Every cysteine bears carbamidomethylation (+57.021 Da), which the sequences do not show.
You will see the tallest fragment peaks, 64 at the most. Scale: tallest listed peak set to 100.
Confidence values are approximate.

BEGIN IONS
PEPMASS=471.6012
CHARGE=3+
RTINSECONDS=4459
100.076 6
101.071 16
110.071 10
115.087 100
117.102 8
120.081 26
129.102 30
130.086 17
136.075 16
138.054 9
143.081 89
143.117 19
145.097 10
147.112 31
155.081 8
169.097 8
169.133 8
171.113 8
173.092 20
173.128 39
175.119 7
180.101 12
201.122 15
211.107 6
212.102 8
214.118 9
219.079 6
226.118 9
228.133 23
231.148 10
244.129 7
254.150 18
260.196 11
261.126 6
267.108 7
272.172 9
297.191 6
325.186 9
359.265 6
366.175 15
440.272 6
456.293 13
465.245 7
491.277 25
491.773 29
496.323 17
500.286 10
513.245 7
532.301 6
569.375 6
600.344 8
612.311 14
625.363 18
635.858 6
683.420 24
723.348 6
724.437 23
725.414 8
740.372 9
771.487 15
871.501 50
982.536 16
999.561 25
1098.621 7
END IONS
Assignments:
147.112  y1
260.196  y2
359.265  y3
496.323  y4
625.363  y5
724.437  y6
871.501  y7
999.561  y8
500.286  y8 2+
1098.621  y9
600.344  y10 2+
635.858  y11 2+
143.081  b2
214.118  b3
129.102  y1-H2O
130.086  y1-NH3
982.536  y8-NH3
491.277  y8-H2O 2+
491.773  y8-NH3 2+
115.087  a2
145.097  int AT-CO
155.081  int AT-H2O
173.092  int AT
173.128  int TV-CO
201.122  int TV
226.118  int AAT-H2O
228.133  int VQ
244.129  int AAT
267.108  int EH
366.175  int VEH
465.245  int VEHV
513.245  int FVEH
101.071  imm. Q
110.071  imm. H
120.081  imm. F
Peptide call: AAATVQFVEHVIK [near certain, 99%]
Mods: none
Theoretical neutral mass: 1411.7823 Da
Error: -0.4 ppm
Bond coverage: 11 of 12
Neutral mass: 1411.782 Da

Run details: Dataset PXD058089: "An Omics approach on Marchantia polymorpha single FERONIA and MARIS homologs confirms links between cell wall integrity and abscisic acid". This sample is of Marchantia polymorpha origin. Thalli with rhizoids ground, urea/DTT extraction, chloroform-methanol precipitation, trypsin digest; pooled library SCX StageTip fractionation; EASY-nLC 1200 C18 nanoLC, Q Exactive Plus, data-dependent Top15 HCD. The protease used was trypsin. Setup: Q Exactive Plus, HCD.